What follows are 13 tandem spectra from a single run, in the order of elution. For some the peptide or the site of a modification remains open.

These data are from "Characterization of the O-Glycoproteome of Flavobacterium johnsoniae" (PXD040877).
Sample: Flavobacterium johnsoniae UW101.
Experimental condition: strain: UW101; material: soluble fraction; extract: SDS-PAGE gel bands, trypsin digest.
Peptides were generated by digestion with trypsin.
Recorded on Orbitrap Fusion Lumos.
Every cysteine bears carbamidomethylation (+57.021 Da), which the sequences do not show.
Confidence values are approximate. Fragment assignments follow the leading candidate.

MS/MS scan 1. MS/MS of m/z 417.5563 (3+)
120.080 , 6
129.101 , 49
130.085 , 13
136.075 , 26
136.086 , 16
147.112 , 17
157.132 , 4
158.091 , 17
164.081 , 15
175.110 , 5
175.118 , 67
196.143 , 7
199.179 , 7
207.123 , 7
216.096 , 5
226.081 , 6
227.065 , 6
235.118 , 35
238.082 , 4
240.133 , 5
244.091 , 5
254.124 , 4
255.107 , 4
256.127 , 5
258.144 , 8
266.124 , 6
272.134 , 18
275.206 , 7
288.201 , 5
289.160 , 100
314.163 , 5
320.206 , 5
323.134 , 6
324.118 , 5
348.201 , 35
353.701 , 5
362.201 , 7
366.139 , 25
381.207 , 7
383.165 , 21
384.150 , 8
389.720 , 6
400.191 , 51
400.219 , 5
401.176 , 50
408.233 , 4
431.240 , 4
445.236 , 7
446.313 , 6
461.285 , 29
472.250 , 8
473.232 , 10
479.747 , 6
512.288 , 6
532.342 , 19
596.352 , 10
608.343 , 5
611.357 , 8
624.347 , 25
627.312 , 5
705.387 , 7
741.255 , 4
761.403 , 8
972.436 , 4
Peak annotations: 147.112 [y1 +K]; 362.201 [y3 +SQ]; 627.312 [y5 +HQ]; 314.163 [y5 2+]; 164.081 [b1 +[+26.0157]-H]; 235.118 [b2 +A]; 348.201 [b3 +I]; 461.285 [b4 +L]; 624.347 [b5 +Y]; 761.403 [b6 +H]; 381.207 [b6 2+]; 445.236 [b7 2+ +Q]; 129.101 [y1-H2O]; 130.085 [y1-NH3]; 258.144 [y2-NH3]; 472.250 [y4-H2O]; 473.232 [y4-NH3]; 479.747 [b8-H2O 2+]; 136.086 [a1]; 207.123 [a2]; 320.206 [a3]; 596.352 [a5]; 136.075 [Y immonium]
Possible peptides:
1. [+26.0157]-HAILYHQSQK 80%

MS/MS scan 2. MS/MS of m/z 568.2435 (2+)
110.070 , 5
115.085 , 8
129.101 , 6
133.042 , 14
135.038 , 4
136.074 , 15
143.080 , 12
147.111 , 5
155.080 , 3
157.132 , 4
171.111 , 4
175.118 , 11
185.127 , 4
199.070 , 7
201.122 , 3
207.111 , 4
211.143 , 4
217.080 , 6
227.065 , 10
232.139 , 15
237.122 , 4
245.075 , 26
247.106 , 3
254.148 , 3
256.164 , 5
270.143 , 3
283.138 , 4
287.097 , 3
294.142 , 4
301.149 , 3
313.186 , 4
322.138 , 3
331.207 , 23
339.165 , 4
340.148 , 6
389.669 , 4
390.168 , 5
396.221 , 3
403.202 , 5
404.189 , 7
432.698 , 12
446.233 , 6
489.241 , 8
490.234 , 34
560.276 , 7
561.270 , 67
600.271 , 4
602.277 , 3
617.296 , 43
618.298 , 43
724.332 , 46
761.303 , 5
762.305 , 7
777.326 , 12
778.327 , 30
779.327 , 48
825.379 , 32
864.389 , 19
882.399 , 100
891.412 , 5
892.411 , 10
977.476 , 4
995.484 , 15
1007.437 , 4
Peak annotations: 175.118 [y1 +R]; 232.139 [y2 +G]; 331.207 [y3 +V]; 446.233 [y4 +D]; 560.276 [y5 +N]; 617.296 [y6 +G]; 777.326 [y7 +C]; 245.075 [b2 +ED]; 600.271 [y6-NH3]; 227.065 [b2-H2O]; 340.148 [b3-H2O]; 217.080 [a2]; 287.097 [int(GND)]; 133.042 [C(cam) immonium]; 618.298 [y6 isotope]; 778.327 [y7 isotope]
Possible peptides:
1. EDLCGNDVGR at M+1 99%
Bond coverage: 8 of 9

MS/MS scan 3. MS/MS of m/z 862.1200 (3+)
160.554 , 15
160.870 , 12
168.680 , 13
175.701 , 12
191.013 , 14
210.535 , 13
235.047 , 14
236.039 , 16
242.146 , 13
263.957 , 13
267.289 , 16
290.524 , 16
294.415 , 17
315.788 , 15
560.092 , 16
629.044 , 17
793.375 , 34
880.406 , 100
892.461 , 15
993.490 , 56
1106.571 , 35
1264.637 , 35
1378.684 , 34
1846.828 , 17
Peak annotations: 793.375 [y8]; 880.406 [y9 +S]; 993.490 [y10 +I]; 1106.571 [y11 +L]; 1264.637 [y13 +GT]; 1378.684 [y14 +N]
Possible peptides:
1. NTKSNTIVFAKNGTLISSGTGQTSR at M+2 90%
Bond coverage: 6 of 24

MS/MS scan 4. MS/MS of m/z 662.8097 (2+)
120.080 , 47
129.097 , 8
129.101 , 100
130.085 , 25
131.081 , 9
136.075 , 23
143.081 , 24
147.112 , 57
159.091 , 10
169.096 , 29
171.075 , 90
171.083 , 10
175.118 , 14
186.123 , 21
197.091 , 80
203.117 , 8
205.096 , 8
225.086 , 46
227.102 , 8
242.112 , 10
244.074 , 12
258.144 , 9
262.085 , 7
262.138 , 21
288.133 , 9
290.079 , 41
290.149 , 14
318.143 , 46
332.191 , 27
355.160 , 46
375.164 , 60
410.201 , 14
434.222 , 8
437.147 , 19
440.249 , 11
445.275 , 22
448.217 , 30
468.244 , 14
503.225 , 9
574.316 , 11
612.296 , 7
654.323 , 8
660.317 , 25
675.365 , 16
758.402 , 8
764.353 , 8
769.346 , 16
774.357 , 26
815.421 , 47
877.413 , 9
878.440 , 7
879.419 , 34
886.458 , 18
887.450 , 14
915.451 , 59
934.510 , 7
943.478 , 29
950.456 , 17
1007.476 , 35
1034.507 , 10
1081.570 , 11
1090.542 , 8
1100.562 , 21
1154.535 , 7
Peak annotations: 147.112 [y1 +K]; 332.191 [y3 +GQ]; 445.275 [y4 +L]; 574.316 [y5 +E]; 675.365 [y6 +T]; 879.419 [y8 +GM[+15.9949]]; 950.456 [y9 +A]; 1007.476 [y10 +G]; 1154.535 [y11 +F]; 171.075 [b2 +[+26.0157]-SG]; 318.143 [b3 +F]; 375.164 [b4 +G]; 503.225 [b6 +AG]; 129.101 [y1-H2O]; 130.085 [y1-NH3]; 258.144 [y2-NH3]; 758.402 [y7-CH4SO]; 815.421 [y8-CH4SO]; 886.458 [y9-CH4SO]; 943.478 [y10-CH4SO]; 1090.542 [y11-CH4SO]; 143.081 [a2]; 290.149 [a3]; 120.080 [F immonium]
Possible peptides:
1. [+26.0157]-SGFGAGM[+15.9949]TELGQK 90%
Bond coverage: 10 of 12

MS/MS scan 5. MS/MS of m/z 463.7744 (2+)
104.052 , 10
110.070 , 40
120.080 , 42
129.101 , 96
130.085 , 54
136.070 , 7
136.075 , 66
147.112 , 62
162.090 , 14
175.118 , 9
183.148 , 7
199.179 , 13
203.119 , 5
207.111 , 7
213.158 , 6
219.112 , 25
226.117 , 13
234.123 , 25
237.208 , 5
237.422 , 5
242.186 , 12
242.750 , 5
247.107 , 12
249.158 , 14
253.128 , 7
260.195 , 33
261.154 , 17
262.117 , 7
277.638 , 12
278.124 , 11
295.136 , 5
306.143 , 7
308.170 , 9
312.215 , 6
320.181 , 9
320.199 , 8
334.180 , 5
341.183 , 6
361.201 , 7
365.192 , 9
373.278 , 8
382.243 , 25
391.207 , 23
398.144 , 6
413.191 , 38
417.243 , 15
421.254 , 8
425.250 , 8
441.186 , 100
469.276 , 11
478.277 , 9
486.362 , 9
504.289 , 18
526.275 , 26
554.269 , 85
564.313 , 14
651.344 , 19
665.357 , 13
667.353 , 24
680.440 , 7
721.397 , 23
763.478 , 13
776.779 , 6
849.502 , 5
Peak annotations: nothing assigned
Possible peptides: none found

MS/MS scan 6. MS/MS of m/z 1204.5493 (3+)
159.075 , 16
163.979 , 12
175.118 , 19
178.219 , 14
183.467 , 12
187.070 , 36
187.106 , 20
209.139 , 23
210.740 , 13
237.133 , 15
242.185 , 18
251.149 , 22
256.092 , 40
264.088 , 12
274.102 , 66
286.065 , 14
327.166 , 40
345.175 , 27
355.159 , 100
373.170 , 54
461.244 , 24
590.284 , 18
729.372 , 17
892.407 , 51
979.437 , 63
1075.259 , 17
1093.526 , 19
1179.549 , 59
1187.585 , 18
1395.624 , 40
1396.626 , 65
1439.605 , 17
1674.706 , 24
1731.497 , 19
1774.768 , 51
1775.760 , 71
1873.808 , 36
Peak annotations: 175.118 [y1 +R]; 461.244 [y4 +ASQ]; 590.284 [y5 +E]; 892.407 [y9]; 979.437 [y10 +S]; 1179.549 [y12 +SL]; 1395.624 [y14 +TD]; 1774.768 [y17 +TYD]; 187.070 [b2 +GE]; 274.102 [b3 +S]; 373.170 [b4 +V]; 729.372 [b7 +IKD]; 256.092 [b3-H2O]; 355.159 [b4-H2O]; 159.075 [a2]; 345.175 [a4]; 187.106 [int(SV)]; 209.139 [int(HV-CO)]; 237.133 [int(HV)]; 242.185 [int(IK)]; 251.149 [int(IH)]; 1396.626 [y14 isotope]; 1775.760 [y17 isotope]
Possible peptides:
1. GESVIKDEN[+0.9840]GNITEIHVTYDTDSLSGSGTEASQR at M+1 75%
2. GESVIKDENGN[+0.9840]ITEIHVTYDTDSLSGSGTEASQR at M+1 10%

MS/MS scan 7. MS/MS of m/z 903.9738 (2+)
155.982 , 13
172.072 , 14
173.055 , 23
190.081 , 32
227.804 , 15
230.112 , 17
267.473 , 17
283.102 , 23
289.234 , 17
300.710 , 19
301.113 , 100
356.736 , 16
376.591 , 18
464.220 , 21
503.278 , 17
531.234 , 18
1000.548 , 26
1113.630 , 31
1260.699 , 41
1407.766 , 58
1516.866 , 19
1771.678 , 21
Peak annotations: 503.278 [y4]; 1000.548 [y8]; 1113.630 [y9 +I]; 1260.699 [y10 +F]; 1407.766 [y11 +F]; 173.055 [b2 +N[+0.9840]G]; 301.113 [b3 +Q]; 283.102 [b3-H2O]
Possible peptides:
1. N[+0.9840]GQVFFINNRIENIK 80%
2. NGQ[+0.9840]VFFINNRIENIK 10%

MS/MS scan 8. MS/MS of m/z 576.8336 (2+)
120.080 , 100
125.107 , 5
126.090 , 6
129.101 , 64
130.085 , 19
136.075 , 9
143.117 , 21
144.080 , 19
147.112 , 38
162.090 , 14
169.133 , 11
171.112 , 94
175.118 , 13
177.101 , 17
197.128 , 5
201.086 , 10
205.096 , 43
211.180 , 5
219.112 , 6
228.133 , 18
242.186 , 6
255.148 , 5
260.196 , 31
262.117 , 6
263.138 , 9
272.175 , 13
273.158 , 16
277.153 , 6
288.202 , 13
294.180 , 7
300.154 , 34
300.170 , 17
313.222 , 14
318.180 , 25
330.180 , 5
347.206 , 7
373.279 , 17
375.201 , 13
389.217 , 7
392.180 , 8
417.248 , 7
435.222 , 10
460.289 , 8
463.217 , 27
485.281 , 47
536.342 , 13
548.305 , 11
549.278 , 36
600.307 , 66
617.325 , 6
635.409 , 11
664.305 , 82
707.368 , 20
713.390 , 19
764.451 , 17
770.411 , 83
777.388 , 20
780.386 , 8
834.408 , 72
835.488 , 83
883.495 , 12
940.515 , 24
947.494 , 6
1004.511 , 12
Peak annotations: 147.112 [y1 +K]; 260.196 [y2 +L]; 373.279 [y3 +I]; 536.342 [y4 +Y]; 635.409 [y5 +V]; 764.451 [y6 +E]; 835.488 [y7 +A]; 318.180 [b2 +[+42.0106]-FK]; 389.217 [b3 +A]; 617.325 [b5 +EV]; 780.386 [b6 +Y]; 129.101 [y1-H2O]; 130.085 [y1-NH3]; 242.186 [y2-H2O]; 300.170 [b2-H2O]; 162.090 [a1]; 300.154 [int(AEV)]; 392.180 [int(EVY)]; 463.217 [int(AEVY)]; 120.080 [F immonium]; 136.075 [Y immonium]
Possible peptides:
1. [+42.0106]-FKAEVYILK 85%
Bond coverage: 7 of 8

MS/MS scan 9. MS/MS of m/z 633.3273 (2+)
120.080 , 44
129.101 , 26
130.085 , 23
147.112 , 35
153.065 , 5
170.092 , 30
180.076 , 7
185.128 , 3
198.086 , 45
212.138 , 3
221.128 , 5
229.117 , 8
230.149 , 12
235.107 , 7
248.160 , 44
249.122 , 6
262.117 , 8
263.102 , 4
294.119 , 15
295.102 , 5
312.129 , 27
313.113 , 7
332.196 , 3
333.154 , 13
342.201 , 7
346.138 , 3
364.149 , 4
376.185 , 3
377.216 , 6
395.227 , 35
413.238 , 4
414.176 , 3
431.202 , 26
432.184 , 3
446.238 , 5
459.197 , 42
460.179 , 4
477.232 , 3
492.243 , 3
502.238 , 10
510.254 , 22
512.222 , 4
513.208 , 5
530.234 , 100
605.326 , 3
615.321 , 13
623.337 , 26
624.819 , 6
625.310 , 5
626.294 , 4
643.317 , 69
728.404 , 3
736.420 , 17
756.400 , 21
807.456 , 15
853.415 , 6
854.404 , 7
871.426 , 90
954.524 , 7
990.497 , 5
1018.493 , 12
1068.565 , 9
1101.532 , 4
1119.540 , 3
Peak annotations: 147.112 [y1 +K]; 248.160 [y2 +T]; 395.227 [y3 +F]; 510.254 [y4 +D]; 623.337 [y5 +L]; 736.420 [y6 +I]; 807.456 [y7 +A]; 954.524 [y8 +F]; 1068.565 [y9 +N]; 198.086 [b2 +QS[-18.0106]]; 312.129 [b3 +N]; 459.197 [b4 +F]; 530.234 [b5 +A]; 643.317 [b6 +I]; 756.400 [b7 +L]; 871.426 [b8 +D]; 1018.493 [b9 +F]; 1119.540 [b10 +T]; 129.101 [y1-H2O]; 130.085 [y1-NH3]; 230.149 [y2-H2O]; 377.216 [y3-H2O]; 492.243 [y4-H2O]; 605.326 [y5-H2O]; 180.076 [b2-H2O]; 294.119 [b3-H2O]; 295.102 [b3-NH3]; 512.222 [b5-H2O]; 513.208 [b5-NH3]; 625.310 [b6-H2O]; 626.294 [b6-NH3]; 853.415 [b8-H2O]; 854.404 [b8-NH3]; 1101.532 [b10-H2O]; 170.092 [a2]; 431.202 [a4]; 502.238 [a5]; 615.321 [a6]; 728.404 [a7]; 990.497 [a9]; 624.819 [p-NH3 2+]; 185.128 [int(AI)]; 221.128 [int(FT-CO)]; 229.117 [int(LD)]; 235.107 [int(DF-CO)]; 249.122 [int(FT)]; 262.117 [int(NF)]; 263.102 [int(DF)]; 332.196 [int(FAI)]; 333.154 [int(NFA)]; 342.201 [int(ILD)]; 346.138 [int(DFT-H2O)]; 364.149 [int(DFT)]; 376.185 [int(LDF)]; 413.238 [int(AILD)]; 446.238 [int(NFAI)]; 477.232 [int(LDFT)]; 120.080 [F immonium]
Possible peptides:
1. QS[-18.0106]NFAILDFTK 90%
Bond coverage: 9 of 10

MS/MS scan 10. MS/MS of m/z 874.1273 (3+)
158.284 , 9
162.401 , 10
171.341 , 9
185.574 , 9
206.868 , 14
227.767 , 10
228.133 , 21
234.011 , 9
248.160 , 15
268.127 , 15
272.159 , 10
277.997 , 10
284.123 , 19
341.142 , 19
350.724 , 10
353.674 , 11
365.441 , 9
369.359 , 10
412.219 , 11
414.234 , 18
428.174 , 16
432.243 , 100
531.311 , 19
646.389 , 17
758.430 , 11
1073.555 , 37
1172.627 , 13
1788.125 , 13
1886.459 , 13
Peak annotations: 248.160 [y2 +TK]; 432.243 [y4 +PS]; 531.311 [y5 +V]; 758.430 [y7 +NI]; 646.389 [b6]; 1073.555 [b11]; 1172.627 [b12 +V]; 414.234 [y4-H2O]; 228.133 [int(IN)]; 272.159 [int(ISA)]; 284.123 [int(PAD)]; 341.142 [int(GPAD)]
Possible peptides:
1. KVISAFSGPADVN[+0.9840]SFDLINIVPSTK 75%
2. KVISAFSGPADVNSFDLIN[+0.9840]IVPSTK 10%

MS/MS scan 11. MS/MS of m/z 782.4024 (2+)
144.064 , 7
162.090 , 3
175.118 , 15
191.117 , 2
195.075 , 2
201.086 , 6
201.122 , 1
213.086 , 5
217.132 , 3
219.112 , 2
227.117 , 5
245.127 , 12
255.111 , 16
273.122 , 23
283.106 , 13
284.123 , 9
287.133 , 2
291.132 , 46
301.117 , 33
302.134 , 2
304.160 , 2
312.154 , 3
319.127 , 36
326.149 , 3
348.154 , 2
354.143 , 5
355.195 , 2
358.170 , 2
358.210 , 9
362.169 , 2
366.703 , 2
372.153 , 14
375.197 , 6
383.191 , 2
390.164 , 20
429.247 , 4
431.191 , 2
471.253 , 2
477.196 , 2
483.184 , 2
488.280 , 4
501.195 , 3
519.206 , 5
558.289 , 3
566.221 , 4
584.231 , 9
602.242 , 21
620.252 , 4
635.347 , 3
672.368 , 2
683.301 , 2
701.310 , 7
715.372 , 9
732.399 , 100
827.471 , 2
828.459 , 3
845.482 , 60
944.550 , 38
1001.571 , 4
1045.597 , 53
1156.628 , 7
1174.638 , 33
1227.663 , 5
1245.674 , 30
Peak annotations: 175.118 [y1 +R]; 304.160 [y2 +E]; 375.197 [y3 +A]; 488.280 [y4 +I]; 635.347 [y5 +F]; 732.399 [y6 +P]; 366.703 [y6 2+]; 845.482 [y7 +I]; 944.550 [y8 +V]; 1045.597 [y9 +T]; 1174.638 [y10 +E]; 1245.674 [y11 +A]; 319.127 [b2 +[+42.0106]-EF]; 390.164 [b3 +A]; 519.206 [b4 +E]; 620.252 [b5 +T]; 287.133 [y2-NH3]; 358.170 [y3-NH3]; 471.253 [y4-NH3]; 715.372 [y6-NH3]; 827.471 [y7-H2O]; 828.459 [y7-NH3]; 1156.628 [y10-H2O]; 1227.663 [y11-H2O]; 301.117 [b2-H2O]; 372.153 [b3-H2O]; 501.195 [b4-H2O]; 602.242 [b5-H2O]; 701.310 [b6-H2O]; 144.064 [a1]; 291.132 [a2]; 362.169 [a3]; 191.117 [int(FA-CO)]; 201.086 [int(AE)]; 201.122 [int(TV)]; 217.132 [int(PF-CO)]; 219.112 [int(FA)]; 245.127 [int(PF)]; 284.123 [int(AET-H2O)]; 302.134 [int(AET)]; 348.154 [int(FAE)]; 358.210 [int(IPF)]; 429.247 [int(PFIA)]; 558.289 [int(PFIAE)]
Possible peptides:
1. [+42.0106]-EFAETVIPFIAER 80%

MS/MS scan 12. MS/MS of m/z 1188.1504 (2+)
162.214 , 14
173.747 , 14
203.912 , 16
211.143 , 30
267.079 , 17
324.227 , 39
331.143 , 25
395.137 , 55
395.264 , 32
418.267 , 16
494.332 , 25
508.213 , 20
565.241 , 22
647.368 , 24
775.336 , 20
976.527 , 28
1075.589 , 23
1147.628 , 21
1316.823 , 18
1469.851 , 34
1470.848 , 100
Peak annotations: 418.267 [y4]; 647.368 [y6 +QT]; 976.527 [y9 +DTL]; 1075.589 [y10 +V]; 1469.851 [y14]; 331.143 [b3 +GLC]; 565.241 [b5 +YA]; 775.336 [b7-NH3]; 324.227 [int(IPL)]; 395.137 [int(CYA)]; 395.264 [int(PLIA)]; 494.332 [int(PLIAV)]; 1470.848 [y14 isotope]
Possible peptides:
1. GLCYALNIPLIAVDTLQTLASK at M+1 90%
Bond coverage: 7 of 21

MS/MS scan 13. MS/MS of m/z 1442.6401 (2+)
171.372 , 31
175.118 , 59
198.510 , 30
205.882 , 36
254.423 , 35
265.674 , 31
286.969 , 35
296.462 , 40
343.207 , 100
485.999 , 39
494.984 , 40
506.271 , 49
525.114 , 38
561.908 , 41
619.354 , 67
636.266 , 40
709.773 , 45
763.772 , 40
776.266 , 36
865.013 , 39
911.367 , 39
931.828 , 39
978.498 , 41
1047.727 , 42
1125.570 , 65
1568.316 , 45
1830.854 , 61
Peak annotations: 175.118 [y1 +R]; 343.207 [y3 +PA]; 506.271 [y4 +Y]; 619.354 [y5 +I]; 978.498 [y8 +LMD]; 1125.570 [y9 +F]; 1830.854 [y15]
Possible peptides:
1. DFADGFAESLSQFDEVFLMDIYPAR at M+1 70%
2. DFADGFAESLSQ[+0.9840]FDEVFLMDIYPAR 15%
The extra dalton could be deamidation or an isotope peak.